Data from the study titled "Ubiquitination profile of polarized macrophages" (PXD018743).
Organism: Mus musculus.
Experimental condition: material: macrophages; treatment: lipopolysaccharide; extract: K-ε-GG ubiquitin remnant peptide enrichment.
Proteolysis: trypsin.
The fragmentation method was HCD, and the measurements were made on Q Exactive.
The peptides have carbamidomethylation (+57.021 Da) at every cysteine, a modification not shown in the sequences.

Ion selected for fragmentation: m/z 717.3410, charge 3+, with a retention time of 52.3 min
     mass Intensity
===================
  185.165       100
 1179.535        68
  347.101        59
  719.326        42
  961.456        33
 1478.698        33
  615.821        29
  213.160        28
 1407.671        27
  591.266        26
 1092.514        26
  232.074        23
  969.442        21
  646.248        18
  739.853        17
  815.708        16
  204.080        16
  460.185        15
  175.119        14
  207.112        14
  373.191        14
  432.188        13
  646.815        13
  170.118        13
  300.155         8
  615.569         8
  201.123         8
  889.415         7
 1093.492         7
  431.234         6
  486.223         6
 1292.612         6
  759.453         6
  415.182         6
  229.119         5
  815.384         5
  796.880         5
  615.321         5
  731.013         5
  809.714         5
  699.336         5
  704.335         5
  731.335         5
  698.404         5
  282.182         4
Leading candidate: LVCADIADISMK[GG]QCQQR - 0.99
Modified residues: a diglycine remnant of ubiquitin on K12; Error: -3.1 ppm; Taxon: Mus musculus
Matched peaks:
* 175.12 = y1
* 185.17 = a2
* 201.12 = internal IS
* 204.08 = internal CA-CO
* 213.16 = b2
* 229.12 = internal DI
* 232.07 = internal CA
* 300.16 = internal ADI
* 347.10 = internal CAD
* 373.19 = b3
* 415.18 = internal DIAD
* 431.23 = y3
* 460.19 = internal CADI
* 591.27 = y4
* 646.82 = y9^2+
* 704.34 = y10^2+
* 719.33 = y5
* 731.34 = y11-NH3^2+
* 739.85 = y11^2+
* 889.42 = y14^2+
* 961.46 = y6
* 969.44 = y15^2+
* 1092.51 = y7
* 1179.54 = y8
* 1292.61 = y9
* 1407.67 = y10
* 1478.70 = y11